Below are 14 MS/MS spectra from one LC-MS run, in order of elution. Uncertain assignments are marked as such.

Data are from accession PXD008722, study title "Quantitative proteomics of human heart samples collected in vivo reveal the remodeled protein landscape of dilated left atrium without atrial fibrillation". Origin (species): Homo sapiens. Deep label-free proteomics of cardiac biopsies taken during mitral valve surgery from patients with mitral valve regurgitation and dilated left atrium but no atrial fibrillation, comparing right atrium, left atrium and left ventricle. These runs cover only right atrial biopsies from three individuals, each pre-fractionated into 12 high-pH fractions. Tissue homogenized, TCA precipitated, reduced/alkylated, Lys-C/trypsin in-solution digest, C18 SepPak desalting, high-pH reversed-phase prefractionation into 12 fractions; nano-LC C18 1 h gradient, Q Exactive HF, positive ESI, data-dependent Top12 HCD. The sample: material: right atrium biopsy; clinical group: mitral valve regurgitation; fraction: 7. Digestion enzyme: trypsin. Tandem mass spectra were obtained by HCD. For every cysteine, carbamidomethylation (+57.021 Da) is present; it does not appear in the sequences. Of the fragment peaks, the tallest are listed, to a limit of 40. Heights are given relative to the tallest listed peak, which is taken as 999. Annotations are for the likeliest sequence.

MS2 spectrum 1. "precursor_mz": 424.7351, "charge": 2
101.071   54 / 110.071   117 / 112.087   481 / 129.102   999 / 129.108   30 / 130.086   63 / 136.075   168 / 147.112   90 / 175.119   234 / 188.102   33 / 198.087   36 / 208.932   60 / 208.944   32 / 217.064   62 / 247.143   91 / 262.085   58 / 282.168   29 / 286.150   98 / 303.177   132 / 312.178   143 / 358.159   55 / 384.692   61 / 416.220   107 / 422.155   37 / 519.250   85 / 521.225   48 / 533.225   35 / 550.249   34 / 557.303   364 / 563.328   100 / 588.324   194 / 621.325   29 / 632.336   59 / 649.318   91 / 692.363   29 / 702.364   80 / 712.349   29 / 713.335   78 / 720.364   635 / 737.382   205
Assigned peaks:
101.07,immonium Q
129.10,y1-18
130.09,y1-17
147.11,y1
286.15,b5-17^2+
416.22,p-17^2+
519.25,y4-17
588.32,b5
649.32,y5
702.36,b6
720.36,y6
Assignment: KAP[+15.9949]FQNK (45%); else KYGDIPR (10%); else KLQAM[+15.9949]NK (5%)
Neutral mass: 847.456 Da

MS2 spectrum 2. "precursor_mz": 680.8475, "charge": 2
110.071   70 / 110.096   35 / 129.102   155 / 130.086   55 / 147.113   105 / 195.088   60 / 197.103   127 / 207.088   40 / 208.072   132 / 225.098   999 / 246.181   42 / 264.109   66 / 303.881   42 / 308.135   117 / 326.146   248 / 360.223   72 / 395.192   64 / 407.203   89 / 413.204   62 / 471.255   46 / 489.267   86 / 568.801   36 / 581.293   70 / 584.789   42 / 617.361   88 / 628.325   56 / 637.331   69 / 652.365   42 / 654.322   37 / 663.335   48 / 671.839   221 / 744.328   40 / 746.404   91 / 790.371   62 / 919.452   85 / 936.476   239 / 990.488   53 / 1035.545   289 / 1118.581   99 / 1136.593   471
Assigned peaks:
110.07,immonium H
129.10,y1-18
130.09,y1-17
147.11,y1
197.10,a2
207.09,b2-18
225.10,b2
246.18,y2
308.14,b3-18
326.15,b3
360.22,y3
407.20,b4-18
471.26,y4-18
489.27,y4
568.80,y9^2+
617.36,y5
628.33,y10-18^2+
637.33,y10^2+
671.84,p-18^2+
744.33,b6
746.40,y6
919.45,y7-17
936.48,y7
1035.55,y8
1118.58,y9-18
1136.59,y9
Assignment: SHTVW[+3.9949]EKENVK (90%)
Mods: oxidation to kynurenine on W5; Theoretical neutral mass: 1359.6783 Da; Intensity explained: 83%; Neutral mass: 1359.680 Da

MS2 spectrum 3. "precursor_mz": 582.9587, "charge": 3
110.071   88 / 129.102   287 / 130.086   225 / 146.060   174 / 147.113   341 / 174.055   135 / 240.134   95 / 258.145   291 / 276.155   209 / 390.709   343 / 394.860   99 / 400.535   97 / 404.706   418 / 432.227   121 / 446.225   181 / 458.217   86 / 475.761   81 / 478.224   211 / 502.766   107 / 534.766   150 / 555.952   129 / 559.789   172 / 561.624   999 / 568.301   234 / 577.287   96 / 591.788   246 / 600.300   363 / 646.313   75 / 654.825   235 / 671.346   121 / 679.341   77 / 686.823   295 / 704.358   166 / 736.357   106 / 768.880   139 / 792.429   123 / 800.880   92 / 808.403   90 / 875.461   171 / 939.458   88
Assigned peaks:
110.07,immonium H
129.10,y1-18
130.09,y1-17
147.11,y1
258.15,y2-18
276.16,y2
404.71,b6^2+
478.22,b7^2+
534.77,b8^2+
561.62,p-64^3+
577.29,p-17^3+
591.79,b9^2+
671.35,b5
679.34,y5
686.82,b10^2+
736.36,b11^2+
792.43,y6
800.88,b12^2+
808.40,b6
875.46,y7-64
939.46,y7
Assignment: RKEQEHM[+15.9949]INW[+3.9949]VEK (90%)
Mods: oxidation on M7 and oxidation to kynurenine on W10; Theoretical neutral mass: 1745.8519 Da; Intensity explained: 61%; Neutral mass: 1745.854 Da

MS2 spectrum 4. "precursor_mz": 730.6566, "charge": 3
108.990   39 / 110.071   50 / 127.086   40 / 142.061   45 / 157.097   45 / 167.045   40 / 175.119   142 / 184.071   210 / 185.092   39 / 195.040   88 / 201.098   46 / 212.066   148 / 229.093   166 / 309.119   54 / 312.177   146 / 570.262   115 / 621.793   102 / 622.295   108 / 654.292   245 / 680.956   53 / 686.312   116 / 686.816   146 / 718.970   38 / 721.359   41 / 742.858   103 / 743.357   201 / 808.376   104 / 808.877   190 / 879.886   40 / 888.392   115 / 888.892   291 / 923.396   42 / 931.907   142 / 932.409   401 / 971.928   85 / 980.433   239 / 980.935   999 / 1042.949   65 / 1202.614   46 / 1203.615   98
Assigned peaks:
110.07,immonium H
175.12,y1
201.10,a2
212.07,b2-17
229.09,b2
309.12,b3-17
312.18,y2
570.26,y4
621.79,y10^2+
622.30,y10^2+ isotope
686.31,y11^2+
686.82,y11^2+ isotope
742.86,y12^2+
743.36,y12^2+ isotope
808.38,y13^2+
808.88,y13^2+ isotope
879.89,y14-17^2+
888.39,y14^2+
888.89,y14^2+ isotope
923.40,y15-17^2+
931.91,y15^2+
932.41,y15^2+ isotope
971.93,y16-17^2+
980.43,y16^2+
980.94,y16^2+ isotope
Assignment: NNPSCMLESSNRLDEEHR at M+2 (99%)
Mods: only the fixed ones; Theoretical neutral mass: 2186.9433 Da; Intensity explained: 79%; Neutral mass: 2188.948 Da (M+2 peak)

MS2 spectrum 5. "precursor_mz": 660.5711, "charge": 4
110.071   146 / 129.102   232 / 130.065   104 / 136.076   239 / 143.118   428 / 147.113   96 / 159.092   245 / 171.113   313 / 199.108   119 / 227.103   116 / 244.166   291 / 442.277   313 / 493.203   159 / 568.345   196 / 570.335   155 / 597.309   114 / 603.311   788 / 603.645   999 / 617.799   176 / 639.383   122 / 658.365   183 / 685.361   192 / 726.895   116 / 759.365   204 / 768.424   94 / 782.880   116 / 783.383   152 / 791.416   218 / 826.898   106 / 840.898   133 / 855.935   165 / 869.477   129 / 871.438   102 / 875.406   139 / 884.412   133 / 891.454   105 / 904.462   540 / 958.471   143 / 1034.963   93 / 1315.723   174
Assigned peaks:
110.07,immonium H
136.08,immonium Y
159.09,immonium W
442.28,y4
570.34,y5
617.80,b10^2+
685.36,y6
759.37,b12^2+
840.90,b13^2+
871.44,y7
875.41,b14-18^2+
884.41,b14^2+
958.47,y8
1034.96,b16^2+
Assignment: LPDRSQHERDPWYSWDQPGLR at M+1 (90%)
Mods: none; Theoretical neutral mass: 2637.2473 Da; Intensity explained: 28%; Neutral mass: 2638.255 Da (M+1 peak)

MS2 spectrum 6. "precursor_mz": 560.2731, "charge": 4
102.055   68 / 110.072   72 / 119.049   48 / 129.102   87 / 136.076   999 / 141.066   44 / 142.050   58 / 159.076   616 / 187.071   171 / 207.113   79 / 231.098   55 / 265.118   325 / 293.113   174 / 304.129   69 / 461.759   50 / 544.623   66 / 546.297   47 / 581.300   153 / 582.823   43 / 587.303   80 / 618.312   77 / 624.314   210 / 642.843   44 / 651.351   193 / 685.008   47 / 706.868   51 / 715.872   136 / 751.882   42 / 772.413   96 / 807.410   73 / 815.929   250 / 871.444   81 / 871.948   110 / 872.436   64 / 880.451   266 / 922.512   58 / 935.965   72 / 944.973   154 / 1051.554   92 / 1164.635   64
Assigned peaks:
102.06,immonium E
110.07,immonium H
129.10,y1-18
136.08,immonium Y
159.08,a2
187.07,b2
231.10,int ET
265.12,int YE-28
293.11,int YE
461.76,y7^2+
546.30,y4
582.82,y9^2+
587.30,y14^3+
642.84,y10-17^2+
651.35,y10^2+
706.87,y11-18^2+
715.87,y11^2+
772.41,y12^2+
807.41,y13-17^2+
815.93,y13^2+
871.44,y14-18^2+
871.95,y14-18^2+ isotope
880.45,y14^2+
922.51,y7
935.97,y15-18^2+
944.97,y15^2+
1051.55,y8
1164.64,y9
Assignment: N[+0.9840]AYEESLEHLETFKRENK (95%)
Mods: deamidation on N1; Theoretical neutral mass: 2237.0600 Da; Intensity explained: 83%; Neutral mass: 2237.063 Da

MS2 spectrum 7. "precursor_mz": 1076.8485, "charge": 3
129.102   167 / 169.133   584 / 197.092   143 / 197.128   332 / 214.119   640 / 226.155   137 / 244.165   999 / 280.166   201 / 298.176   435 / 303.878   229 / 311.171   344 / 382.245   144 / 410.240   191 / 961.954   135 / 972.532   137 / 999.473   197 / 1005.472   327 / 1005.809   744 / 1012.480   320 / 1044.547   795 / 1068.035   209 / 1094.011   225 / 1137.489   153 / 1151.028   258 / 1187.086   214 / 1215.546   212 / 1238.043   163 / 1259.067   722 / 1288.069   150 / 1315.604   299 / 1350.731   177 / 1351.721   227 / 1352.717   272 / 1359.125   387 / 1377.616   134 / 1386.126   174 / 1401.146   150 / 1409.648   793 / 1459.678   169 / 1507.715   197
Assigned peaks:
129.10,y1-18
169.13,int PV-28
197.09,b2-17
197.13,int PV
214.12,b2
226.16,y2-18
244.17,y2
280.17,int PVT-18
298.18,int PVT
311.17,b3
382.25,a4
410.24,b4
961.95,y17^2+
1005.47,y27^3+
1005.81,y27^3+ isotope
1012.48,y18^2+
1094.01,y19^2+
1151.03,y20^2+
1215.55,y21^2+
1259.07,y22^2+
1315.60,y23^2+
1359.13,y24^2+
1401.15,y25-17^2+
1409.65,y25^2+
1507.72,y27^2+
Assignment: VNPVTSLSENYTCSDSEESSEKDKLAIPK at M+1 (90%)
Mods: only the fixed ones; Theoretical neutral mass: 3226.5187 Da; Intensity explained: 73%; Neutral mass: 3227.524 Da (M+1 peak)

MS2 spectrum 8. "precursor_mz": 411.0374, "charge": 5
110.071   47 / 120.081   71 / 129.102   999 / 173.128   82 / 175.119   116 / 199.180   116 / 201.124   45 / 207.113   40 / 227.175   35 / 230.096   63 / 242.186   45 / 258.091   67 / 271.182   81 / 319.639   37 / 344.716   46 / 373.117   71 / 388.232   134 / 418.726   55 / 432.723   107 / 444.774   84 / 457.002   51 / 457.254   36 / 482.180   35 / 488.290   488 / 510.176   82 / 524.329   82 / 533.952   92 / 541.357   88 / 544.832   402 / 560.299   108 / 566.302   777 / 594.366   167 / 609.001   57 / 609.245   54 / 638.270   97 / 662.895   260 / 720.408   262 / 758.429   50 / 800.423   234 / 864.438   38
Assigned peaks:
110.07,immonium H
120.08,immonium F
173.13,int LS-28
175.12,y1
199.18,a2
201.12,int LS
227.18,b2
230.10,int PC-28
242.19,int IK
258.09,int PC
271.18,y4^2+
344.72,y5^2+
373.12,int PCN[+0.9840]
388.23,y6^2+
432.72,b7^2+
444.77,y7^2+
488.29,y8^2+
510.18,int PCN[+0.9840]H
524.33,y4-17
533.95,y13^3+
541.36,y4
544.83,y9^2+
566.30,y14^3+
594.37,y10^2+
609.00,y15^3+
609.25,int PCN[+0.9840]HV
662.90,y11^2+
720.41,y12^2+
758.43,y6-17
800.42,y13^2+
864.44,b7
Assignment: IIKPCN[+0.9840]HVLSLSFPIRR (99%)
Mods: deamidation on N6; Theoretical neutral mass: 2050.1510 Da; Intensity explained: 75%; Neutral mass: 2050.151 Da

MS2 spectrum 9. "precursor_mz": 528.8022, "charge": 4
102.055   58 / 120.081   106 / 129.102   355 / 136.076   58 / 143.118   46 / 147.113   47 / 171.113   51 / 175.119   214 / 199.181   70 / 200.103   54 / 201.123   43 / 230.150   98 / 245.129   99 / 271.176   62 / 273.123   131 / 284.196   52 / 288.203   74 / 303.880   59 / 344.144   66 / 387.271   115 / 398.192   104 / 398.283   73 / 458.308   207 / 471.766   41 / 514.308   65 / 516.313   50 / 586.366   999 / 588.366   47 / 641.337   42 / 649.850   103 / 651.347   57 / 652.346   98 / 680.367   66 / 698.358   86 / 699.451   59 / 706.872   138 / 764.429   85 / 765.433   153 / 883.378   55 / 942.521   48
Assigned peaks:
102.06,immonium E
143.12,int AV-28
171.11,int AV
175.12,y1
200.10,int GAA
230.15,b2
271.18,y2-17
284.20,int AVL
288.20,y2
387.27,y3
458.31,y4
471.77,b9^2+
586.37,y6
641.34,b12-17^2+
649.85,b12^2+
698.36,b13-17^2+
699.45,y7
706.87,b13^2+
942.52,b9
Assignment: TKLDGEKAVLENNLGAAVLR at M+1 (90%)
Mods: none; Theoretical neutral mass: 2110.1746 Da; Intensity explained: 57%; Neutral mass: 2111.180 Da (M+1 peak)

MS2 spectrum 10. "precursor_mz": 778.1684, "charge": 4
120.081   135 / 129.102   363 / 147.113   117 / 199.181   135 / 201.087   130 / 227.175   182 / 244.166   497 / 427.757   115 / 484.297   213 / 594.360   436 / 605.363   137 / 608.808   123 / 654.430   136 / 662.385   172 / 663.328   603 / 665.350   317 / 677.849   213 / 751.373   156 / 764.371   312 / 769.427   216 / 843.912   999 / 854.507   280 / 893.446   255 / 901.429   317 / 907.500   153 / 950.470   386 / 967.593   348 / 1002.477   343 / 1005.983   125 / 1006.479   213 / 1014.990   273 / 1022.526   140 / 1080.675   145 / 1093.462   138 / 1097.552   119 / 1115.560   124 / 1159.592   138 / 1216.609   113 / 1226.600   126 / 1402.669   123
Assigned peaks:
129.10,b2^2+
147.11,y1
199.18,int LL-28
201.09,int AE
227.18,int LL
244.17,y2
427.76,b8^2+
484.30,b9^2+
594.36,y6
605.36,b11^2+
654.43,b6
662.39,b12^2+
751.37,y15^2+
843.91,y17^2+
854.51,b8
893.45,y18^2+
907.50,y10
950.47,y19^2+
967.59,b9
1005.98,y20-18^2+
1006.48,y20-17^2+
1014.99,y20^2+
1022.53,y11
1080.68,b10
1159.59,y12
1402.67,y14
Assignment: KKQVAVAELLENVGQVNEHDGGAQPGPVPK at M+1 (99%)
Mods: none; Theoretical neutral mass: 3107.6364 Da; Intensity explained: 67%; Neutral mass: 3108.644 Da (M+1 peak)

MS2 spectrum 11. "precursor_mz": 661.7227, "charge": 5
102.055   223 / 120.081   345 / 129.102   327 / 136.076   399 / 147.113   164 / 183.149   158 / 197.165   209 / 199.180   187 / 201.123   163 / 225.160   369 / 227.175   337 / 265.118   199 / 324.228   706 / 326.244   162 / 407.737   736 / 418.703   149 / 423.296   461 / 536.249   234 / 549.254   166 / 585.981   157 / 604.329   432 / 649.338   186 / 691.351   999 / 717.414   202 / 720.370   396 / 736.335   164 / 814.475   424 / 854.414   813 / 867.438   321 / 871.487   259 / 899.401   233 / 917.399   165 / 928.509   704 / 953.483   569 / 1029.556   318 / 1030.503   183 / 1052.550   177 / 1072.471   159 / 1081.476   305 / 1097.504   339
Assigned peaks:
102.06,a1
120.08,immonium F
129.10,y1-18
147.11,y1
407.74,y7^2+
418.70,b7^2+
604.33,y5
717.41,y6
871.49,y8
928.51,y9
1029.56,y10
1072.47,b18-18^2+
1081.48,b18^2+
Assignment: EHGRNELFTDSECKEISEITGGPINETLK at M+1 (90%)
Mods: only the fixed ones; Theoretical neutral mass: 3302.5725 Da; Intensity explained: 33%; Neutral mass: 3303.577 Da (M+1 peak)

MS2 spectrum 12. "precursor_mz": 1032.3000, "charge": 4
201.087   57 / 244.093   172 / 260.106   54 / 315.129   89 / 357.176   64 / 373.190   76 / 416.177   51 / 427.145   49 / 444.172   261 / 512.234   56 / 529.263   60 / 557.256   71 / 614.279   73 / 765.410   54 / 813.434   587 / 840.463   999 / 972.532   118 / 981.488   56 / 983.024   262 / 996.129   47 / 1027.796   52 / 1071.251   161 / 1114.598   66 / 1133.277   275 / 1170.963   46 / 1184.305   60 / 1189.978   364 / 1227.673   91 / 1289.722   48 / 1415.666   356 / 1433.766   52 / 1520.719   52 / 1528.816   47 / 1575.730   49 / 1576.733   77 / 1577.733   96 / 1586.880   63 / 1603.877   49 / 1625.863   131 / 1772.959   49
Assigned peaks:
201.09,b2
244.09,int EN
315.13,b3
357.18,int NEI
416.18,a4
427.15,b4-17
444.17,b4
529.26,a5
557.26,b5
614.28,b6
813.43,y15^2+
983.02,y18^2+
1071.25,y30^3+
1133.28,y32^3+
1170.96,y33^3+
1189.98,y34^3+
1227.67,y35^3+
1528.82,y14
1625.86,y15
Assignment: AENEIGIGEPSLPSRPVVAKDPIEPPGPPTNFRVVDTTK at M+2 (90%)
Mods: none; Theoretical neutral mass: 4123.1590 Da; Intensity explained: 54%; Neutral mass: 4125.171 Da (M+2 peak)

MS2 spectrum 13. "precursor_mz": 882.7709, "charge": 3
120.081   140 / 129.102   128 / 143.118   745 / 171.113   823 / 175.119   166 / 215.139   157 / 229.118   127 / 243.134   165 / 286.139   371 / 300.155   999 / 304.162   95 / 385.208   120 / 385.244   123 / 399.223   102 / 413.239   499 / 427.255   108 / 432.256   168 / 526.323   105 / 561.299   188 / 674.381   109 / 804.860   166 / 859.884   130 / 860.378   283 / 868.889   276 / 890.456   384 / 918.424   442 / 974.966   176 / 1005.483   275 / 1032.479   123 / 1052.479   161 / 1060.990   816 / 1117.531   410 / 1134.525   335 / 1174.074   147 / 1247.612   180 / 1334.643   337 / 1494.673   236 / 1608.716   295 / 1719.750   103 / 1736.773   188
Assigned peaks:
143.12,a2
171.11,b2
175.12,y1
215.14,int EL-28
229.12,int VE
243.13,int EL
286.14,int LGD
300.16,b3
304.16,y2
385.21,int GDIV
385.24,a4
399.22,int LLGD
413.24,b4
432.26,y3
526.32,b5
561.30,y4
674.38,y5
804.86,y13^2+
859.88,y14-18^2+
860.38,y14-17^2+
868.89,y14^2+
890.46,y7
918.42,y15^2+
974.97,y16^2+
1005.48,y8
1032.48,y17^2+
1052.48,y18-17^2+
1060.99,y18^2+
1117.53,y19^2+
1134.53,y9
1174.07,y20^2+
1247.61,y10
1334.64,y11
1494.67,y12
1608.72,y13
1719.75,y14-17
1736.77,y14
Assignment: AVELLGDIVQNCSLEDSQ[+0.9840]IEKER (95%)
Mods: deamidation on Q18; Theoretical neutral mass: 2645.2854 Da; Intensity explained: 97%; Neutral mass: 2645.291 Da

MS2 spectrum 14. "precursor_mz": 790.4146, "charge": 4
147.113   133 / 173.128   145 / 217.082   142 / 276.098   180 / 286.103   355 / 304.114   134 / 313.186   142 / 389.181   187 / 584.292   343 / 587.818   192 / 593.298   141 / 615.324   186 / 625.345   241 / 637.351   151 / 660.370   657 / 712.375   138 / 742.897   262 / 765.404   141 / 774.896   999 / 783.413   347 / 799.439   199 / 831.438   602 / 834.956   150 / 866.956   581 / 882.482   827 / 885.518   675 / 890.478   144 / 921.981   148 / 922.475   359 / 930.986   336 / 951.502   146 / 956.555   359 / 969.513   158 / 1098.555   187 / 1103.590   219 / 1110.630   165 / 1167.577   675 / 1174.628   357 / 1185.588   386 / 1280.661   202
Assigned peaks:
147.11,y1
217.08,int SE
276.10,int GW[+31.9898]
286.10,int SES-18
304.11,int SES
313.19,int IQA
389.18,int LGW[+31.9898]
584.29,b11-18^2+
587.82,y11^2+
593.30,b11^2+
625.35,b5
637.35,y12^2+
660.37,y6
712.38,b6
742.90,y14-64^2+
765.40,b7-18
774.90,y14^2+
783.41,b7
799.44,y15-64^2+
831.44,y15^2+
834.96,y16-64^2+
866.96,y16^2+
882.48,b8
885.52,y8
922.48,y17-17^2+
930.99,y17^2+
951.50,b9-18
956.56,y9
969.51,b9
1098.56,b10
1103.59,y10
1110.63,y11-64
1167.58,b11-18
1174.63,y11
1185.59,b11
1280.66,b12-18
Assignment: LFNHLSAVSESIQALGW[+31.9898]VAM[+15.9949]APKPGPYVK (85%)
Mods: dioxidation on W17 and oxidation on M20; Theoretical neutral mass: 3157.6270 Da; Intensity explained: 95%; Neutral mass: 3157.629 Da